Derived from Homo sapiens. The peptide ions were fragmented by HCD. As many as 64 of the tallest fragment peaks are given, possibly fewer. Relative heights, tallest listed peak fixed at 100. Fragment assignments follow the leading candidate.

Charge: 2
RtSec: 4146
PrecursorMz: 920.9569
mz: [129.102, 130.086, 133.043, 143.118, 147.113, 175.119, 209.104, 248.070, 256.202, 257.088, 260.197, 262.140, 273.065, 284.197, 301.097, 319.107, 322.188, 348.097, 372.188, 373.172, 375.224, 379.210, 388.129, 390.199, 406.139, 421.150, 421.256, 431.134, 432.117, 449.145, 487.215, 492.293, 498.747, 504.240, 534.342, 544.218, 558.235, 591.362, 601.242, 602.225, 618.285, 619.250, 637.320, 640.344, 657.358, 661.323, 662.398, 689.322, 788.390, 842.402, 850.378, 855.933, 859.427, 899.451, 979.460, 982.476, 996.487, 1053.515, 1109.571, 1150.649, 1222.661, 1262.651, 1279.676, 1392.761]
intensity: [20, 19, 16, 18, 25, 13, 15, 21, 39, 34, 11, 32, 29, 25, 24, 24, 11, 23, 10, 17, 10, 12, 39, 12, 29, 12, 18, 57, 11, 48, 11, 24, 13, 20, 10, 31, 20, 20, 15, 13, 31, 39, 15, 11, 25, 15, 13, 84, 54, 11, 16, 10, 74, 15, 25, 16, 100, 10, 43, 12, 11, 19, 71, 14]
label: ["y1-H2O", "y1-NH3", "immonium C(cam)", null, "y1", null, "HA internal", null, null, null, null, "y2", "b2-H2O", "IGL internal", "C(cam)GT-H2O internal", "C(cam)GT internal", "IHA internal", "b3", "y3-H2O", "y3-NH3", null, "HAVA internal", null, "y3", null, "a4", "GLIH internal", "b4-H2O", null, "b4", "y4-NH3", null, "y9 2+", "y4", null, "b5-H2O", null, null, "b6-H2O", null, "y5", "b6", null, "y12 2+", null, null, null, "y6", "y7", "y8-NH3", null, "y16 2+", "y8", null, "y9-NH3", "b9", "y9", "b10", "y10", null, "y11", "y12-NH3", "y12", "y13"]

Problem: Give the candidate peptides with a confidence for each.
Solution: (carb)-SC(cam)GTIGLIHAVANNQDK
Confidence: 0.99
Other contenders: n/a